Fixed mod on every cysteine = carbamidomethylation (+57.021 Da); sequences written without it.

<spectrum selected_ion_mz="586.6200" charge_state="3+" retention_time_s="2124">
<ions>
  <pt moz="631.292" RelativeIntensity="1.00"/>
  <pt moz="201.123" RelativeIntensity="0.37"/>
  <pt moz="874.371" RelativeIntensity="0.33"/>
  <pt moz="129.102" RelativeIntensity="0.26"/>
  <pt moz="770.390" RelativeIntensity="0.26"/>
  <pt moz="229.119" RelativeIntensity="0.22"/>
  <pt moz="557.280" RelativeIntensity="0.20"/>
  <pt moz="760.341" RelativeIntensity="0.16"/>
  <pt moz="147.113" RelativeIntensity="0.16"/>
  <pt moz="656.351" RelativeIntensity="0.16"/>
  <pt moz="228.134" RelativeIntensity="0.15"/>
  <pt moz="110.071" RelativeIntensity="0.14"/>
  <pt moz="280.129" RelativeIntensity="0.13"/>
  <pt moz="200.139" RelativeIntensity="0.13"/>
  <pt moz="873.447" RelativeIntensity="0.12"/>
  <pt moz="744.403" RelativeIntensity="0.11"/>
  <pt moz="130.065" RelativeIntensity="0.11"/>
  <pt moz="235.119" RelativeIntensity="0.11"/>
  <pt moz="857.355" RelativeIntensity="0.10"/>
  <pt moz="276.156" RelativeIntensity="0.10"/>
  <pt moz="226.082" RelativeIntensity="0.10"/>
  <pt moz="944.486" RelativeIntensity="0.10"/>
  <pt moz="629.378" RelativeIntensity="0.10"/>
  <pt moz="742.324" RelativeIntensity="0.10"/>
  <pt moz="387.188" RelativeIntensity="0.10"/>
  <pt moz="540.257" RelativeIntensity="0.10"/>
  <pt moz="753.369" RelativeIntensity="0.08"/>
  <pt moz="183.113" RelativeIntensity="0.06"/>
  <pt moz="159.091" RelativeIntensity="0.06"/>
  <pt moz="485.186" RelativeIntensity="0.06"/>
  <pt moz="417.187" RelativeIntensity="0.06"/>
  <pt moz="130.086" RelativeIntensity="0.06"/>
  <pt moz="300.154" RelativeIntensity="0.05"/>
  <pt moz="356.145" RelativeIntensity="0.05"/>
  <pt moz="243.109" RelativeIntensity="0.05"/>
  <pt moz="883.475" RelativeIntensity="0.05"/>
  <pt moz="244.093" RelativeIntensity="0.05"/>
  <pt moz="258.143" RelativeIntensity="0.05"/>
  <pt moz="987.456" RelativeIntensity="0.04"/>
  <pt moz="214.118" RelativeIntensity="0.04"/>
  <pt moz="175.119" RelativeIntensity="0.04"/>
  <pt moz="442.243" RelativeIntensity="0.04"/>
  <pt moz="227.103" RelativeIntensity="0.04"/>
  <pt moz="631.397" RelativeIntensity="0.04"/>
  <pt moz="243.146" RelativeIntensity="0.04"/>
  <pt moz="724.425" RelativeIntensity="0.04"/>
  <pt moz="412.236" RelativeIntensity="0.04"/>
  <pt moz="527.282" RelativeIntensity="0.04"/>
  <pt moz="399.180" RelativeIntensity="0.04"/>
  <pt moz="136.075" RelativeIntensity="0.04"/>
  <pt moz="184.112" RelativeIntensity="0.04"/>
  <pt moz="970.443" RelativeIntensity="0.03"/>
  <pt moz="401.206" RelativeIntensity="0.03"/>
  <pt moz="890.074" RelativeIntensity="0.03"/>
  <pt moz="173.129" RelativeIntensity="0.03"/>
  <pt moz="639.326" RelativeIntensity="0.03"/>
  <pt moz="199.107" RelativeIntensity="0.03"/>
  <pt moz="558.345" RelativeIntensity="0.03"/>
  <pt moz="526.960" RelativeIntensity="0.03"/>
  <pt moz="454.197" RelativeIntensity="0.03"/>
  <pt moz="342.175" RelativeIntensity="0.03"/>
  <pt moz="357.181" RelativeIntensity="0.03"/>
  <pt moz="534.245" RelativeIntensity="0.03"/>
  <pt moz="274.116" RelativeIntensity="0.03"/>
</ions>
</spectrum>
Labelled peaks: y1 = 147.11, y2 = 276.16, y4 = 534.25, y5 = 631.29, y6 = 760.34, y7 = 874.37, y8 = 987.46, b2 = 243.15, b4 = 557.28, b5 = 656.35, b6 = 770.39, b7 = 883.48, b7(2+) = 442.24, y1-18 = 129.10, y1-17 = 130.09, y2-18 = 258.14, y3-18 = 387.19, y6-18 = 742.32, y7-17 = 857.36, y8-17 = 970.44, b4-17 = 540.26, b5-17 = 639.33, b6-17 = 753.37, internal EP-28 = 199.11, internal NL-28 = 200.14, internal VN = 214.12, internal NE-18 = 226.08, internal EP = 227.10, internal NL = 228.13, internal NQ = 243.11, internal NE = 244.09, internal NLN = 342.18, internal EPE = 356.15, internal EPEE = 485.19, Imm-W = 159.09
Candidate peptides:
- KNQWVNLNEPEEEK as its M+1 isotope - 90%
Modified residues: none
Chemical formula: C76H117N21O27
Source protein: Protein transport protein Sec16A (SEC16A, O15027)
Residues: 2137-2150
Stretches of unproven order: K1-N2, Q3-W4

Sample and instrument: The sample is from Homo sapiens. Digestion of the proteins employed trypsin. The method of fragmentation was HCD.